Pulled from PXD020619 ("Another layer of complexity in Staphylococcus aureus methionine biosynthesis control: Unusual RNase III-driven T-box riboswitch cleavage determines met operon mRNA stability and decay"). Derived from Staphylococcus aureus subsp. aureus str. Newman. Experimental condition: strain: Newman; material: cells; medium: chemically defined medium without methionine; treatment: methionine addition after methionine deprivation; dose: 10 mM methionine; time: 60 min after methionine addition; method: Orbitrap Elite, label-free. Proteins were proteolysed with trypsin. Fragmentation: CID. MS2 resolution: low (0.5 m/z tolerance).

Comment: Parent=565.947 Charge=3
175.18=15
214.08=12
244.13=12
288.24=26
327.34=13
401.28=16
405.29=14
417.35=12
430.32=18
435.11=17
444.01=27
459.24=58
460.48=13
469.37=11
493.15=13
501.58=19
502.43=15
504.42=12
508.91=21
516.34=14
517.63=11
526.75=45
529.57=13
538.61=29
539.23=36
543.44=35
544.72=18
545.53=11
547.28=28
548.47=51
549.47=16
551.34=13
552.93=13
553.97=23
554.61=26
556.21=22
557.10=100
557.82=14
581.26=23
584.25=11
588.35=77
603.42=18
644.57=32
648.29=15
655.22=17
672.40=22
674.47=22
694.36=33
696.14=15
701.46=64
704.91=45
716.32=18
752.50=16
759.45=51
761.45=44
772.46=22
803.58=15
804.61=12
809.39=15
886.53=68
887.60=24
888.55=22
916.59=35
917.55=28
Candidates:
- SHLNELDQDDQLIR [0.99]
Modifications: none
Molecular formula: C70H114N22O27
Matched intensity: 24%
From protein: Uncharacterized protein (NWMN_1663, A0A0H3K928)
Protein's organism: Staphylococcus aureus
Explained peaks: {"759.45": "y6", "526.75": "b9²⁺", "704.91": "b12²⁺", "761.45": "b13²⁺", "694.36": "b6", "644.57": "y5", "288.24": "y2", "581.26": "b5", "401.28": "y3", "809.39": "b7", "648.29": "b11²⁺", "175.18": "y1", "405.29": "b7²⁺", "469.37": "b8²⁺", "584.25": "b10²⁺"}